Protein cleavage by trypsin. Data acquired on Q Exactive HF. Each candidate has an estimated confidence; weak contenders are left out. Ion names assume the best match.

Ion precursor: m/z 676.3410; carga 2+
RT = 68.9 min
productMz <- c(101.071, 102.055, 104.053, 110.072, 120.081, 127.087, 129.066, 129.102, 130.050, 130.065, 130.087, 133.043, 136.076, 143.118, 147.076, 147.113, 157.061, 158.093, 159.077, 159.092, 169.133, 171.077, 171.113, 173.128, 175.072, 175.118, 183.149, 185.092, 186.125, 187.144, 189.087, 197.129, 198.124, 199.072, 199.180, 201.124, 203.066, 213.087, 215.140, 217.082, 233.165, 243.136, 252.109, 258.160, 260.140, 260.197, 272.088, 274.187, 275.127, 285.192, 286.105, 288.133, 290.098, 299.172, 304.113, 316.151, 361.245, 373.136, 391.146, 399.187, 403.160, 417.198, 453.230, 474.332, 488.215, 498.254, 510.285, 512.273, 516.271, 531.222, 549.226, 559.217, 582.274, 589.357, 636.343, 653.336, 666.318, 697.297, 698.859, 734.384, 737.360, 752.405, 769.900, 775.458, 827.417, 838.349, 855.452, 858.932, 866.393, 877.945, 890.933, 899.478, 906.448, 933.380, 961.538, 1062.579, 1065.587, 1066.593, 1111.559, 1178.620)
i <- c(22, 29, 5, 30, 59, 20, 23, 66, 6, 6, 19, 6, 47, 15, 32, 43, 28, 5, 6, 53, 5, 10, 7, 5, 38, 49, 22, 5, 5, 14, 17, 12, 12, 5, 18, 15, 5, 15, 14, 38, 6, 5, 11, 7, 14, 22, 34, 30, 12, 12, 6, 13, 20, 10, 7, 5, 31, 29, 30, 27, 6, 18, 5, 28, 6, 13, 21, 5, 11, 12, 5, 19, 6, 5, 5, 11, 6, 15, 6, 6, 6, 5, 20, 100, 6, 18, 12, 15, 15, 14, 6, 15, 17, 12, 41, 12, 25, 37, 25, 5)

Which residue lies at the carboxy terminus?
Lysine, symbol K.

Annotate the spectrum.
y1-H2O = 129.102 | y1-NH3 = 130.087 | a2 = 147.076 | y1 = 147.113 | b2-H2O = 157.061 | Imm-W = 159.092 | b2 = 175.072 | y2 = 260.197 | b3-H2O = 272.088 | internal SDT-H2O = 286.105 | b3 = 290.098 | internal SDT = 304.113 | internal SDL = 316.151 | y3 = 361.245 | b4-H2O = 373.136 | b4 = 391.146 | internal DTW = 403.160 | internal SDLT = 417.198 | y4 = 474.332 | internal WVSD = 488.215 | b5-H2O = 559.217 | y5 = 589.357 | y7 = 775.458 | y8 = 961.538 | y9 = 1062.579

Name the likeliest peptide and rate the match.
SSDTWVSDLTIK (confidence 99%)